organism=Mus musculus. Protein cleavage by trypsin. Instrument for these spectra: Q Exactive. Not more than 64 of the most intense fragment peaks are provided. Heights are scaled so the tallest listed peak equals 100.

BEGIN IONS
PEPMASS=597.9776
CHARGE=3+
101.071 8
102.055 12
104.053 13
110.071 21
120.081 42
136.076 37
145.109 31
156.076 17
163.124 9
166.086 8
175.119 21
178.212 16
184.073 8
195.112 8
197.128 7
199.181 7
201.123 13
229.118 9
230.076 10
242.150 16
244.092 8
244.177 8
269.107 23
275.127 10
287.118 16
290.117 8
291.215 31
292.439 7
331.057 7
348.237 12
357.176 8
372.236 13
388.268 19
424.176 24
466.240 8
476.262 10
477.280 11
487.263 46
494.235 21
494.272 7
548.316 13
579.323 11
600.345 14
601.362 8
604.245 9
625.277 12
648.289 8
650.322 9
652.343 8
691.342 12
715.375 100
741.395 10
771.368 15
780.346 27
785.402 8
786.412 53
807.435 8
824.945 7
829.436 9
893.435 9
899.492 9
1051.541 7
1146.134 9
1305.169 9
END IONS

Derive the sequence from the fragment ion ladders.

Precursor m/z = 597.9776, charge = 3+, neutral mass = 1790.911 Da.

y-ion ladder, read starting at the C-terminus, from H2O plus a proton (19.018):
y1 156.076: +137.058 = H
y2 287.118: +131.042 = M
y3 424.176: +137.058 = H
y ion 780.346: +356.170 = an unassigned stretch
y ion 893.435: +113.089 = L/I
From the last y ion up to MH+: 898.48 = an unassigned stretch

We read the b series from the N-terminus, starting from a proton (1.007):
b1 244.177: +243.170 = V with the terminal +144.10
b2 372.236: +128.059 = Q
b3 487.263: +115.027 = D
b4 600.345: +113.082 = L/I
b5 715.375: +115.030 = D
b6 786.412: +71.037 = A
b7 899.492: +113.080 = L/I

Putting the steps together: [iTRAQ4plex]-VQDLDALL<356.170>HMH. This is not a full sequence. L = Leu or Ile.

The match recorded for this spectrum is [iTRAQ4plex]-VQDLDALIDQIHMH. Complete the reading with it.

356.170 = DQI (calculated 356.170)
Total: 1790.911 Da calculated, 1790.911 Da from the precursor.

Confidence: very strong, 99%
Assignments: imm. Q 101.071, imm. M 104.053, imm. H 110.071, tag ion 145.109, y1 156.076, b1 244.177, y2-H2O 269.107, y2 287.118, QDL internal 357.176, b2 372.236, y3 424.176, b3 487.263, DQIH internal 494.235, b4 600.345, y5-NH3 648.289, b5 715.375, y6 780.346, b6 786.412, y7 893.435, b7 899.492